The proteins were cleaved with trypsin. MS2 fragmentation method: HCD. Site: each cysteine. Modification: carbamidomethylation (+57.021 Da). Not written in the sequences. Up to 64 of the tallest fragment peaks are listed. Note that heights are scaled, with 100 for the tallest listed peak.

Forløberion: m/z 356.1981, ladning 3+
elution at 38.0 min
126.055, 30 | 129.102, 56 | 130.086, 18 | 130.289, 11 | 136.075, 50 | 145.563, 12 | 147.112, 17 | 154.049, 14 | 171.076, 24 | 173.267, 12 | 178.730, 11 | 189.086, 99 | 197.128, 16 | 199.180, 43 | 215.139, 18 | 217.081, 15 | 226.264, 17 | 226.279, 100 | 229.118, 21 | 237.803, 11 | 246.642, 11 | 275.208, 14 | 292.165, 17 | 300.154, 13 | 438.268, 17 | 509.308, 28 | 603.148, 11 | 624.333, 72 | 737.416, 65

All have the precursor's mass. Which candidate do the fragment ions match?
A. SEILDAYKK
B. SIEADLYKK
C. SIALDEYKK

A

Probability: 99%
Ion assignments:
mz,ion
129.102,y1-H2O
130.086,y1-NH3
136.075,immonium Y
147.112,y1
189.086,a2
217.081,b2
229.118,int. LD
246.642,y4-NH3++
275.208,y2
292.165,int. YK
300.154,int. LDA
438.268,y3
509.308,y4
624.333,y5
737.416,y6